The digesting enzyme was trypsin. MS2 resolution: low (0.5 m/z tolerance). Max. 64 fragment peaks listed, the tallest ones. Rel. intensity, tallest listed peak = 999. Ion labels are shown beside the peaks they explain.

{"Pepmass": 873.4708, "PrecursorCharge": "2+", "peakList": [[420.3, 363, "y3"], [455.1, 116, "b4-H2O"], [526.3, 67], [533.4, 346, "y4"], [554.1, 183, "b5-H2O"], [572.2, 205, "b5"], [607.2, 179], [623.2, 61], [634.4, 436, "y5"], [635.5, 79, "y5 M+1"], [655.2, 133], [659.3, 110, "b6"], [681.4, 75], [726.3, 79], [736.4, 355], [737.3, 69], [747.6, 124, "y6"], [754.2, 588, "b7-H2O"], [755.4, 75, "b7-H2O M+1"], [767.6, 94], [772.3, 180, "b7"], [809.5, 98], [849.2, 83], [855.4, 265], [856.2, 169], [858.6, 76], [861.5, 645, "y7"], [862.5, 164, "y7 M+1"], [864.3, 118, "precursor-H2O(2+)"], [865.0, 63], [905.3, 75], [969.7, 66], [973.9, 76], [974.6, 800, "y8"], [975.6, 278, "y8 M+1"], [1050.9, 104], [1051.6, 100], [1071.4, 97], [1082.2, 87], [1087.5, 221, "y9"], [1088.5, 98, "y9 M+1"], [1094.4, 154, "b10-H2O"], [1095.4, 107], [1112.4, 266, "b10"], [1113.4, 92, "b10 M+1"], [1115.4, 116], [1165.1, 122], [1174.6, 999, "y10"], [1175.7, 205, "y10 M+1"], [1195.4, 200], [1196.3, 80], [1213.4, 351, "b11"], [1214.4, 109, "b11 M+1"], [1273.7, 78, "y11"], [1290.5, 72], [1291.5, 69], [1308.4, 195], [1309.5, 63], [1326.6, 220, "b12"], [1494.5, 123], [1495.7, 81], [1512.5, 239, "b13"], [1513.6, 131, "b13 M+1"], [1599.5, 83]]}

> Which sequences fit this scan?
EIDDVSIINLTLWSK [almost certain]

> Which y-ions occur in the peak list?
y3, y4, y5, y6, y7, y8, y9, y10 and y11.

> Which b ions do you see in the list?
b5, b6, b7, b10, b11, b12 and b13.